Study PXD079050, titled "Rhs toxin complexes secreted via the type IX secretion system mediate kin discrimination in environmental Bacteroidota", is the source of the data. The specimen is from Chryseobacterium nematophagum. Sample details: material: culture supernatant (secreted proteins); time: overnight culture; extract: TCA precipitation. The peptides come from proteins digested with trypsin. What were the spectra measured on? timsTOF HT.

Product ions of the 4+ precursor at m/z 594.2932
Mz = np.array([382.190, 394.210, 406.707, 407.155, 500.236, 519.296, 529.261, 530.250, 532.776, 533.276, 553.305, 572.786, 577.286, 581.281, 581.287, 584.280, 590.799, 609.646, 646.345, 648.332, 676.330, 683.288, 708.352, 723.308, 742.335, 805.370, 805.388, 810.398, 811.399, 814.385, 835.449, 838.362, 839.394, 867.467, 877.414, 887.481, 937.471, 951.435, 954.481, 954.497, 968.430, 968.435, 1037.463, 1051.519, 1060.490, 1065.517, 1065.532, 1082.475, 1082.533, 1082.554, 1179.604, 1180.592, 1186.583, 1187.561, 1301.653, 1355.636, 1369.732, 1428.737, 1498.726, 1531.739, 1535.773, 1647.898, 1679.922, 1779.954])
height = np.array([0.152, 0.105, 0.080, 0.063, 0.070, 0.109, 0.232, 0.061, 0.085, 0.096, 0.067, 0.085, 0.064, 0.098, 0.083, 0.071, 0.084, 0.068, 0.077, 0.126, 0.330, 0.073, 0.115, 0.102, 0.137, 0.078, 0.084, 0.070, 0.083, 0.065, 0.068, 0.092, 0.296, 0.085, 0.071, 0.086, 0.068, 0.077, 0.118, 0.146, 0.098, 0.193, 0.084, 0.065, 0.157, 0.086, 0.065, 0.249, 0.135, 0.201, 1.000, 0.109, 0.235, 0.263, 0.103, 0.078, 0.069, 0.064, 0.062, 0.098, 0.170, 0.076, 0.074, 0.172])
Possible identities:
1) MIHFFYENLPQSVNTDYKK	99%
PTMs: none | Chemical formula: C110H160N26O31S | Precursor error: -1.1 ppm | Source protein: Endoribonuclease YbeY (ybeY, A0A3M7TCN4) | Location: 1-19 | Taxon: Chryseobacterium nematophagum | Observed mass: 2373.144 Da | Residues whose order the peaks leave open: M1-I2, V13-T15, D16-K19
Peak labels: {"553.305": "y4", "867.467": "y7", "954.481": "y8", "1082.554": "y9", "1179.604": "y10", "1535.773": "y13", "1065.517": "y17(2+)", "382.190": "b3", "529.261": "b4", "676.330": "b5", "839.394": "b6", "968.435": "b7", "1082.475": "b8", "937.471": "y8-NH3", "532.776": "y9-H2O(2+)", "648.332": "a5", "811.399": "a6", "407.155": "int(YEN)", "533.276": "y9-H2O(2+)+i"}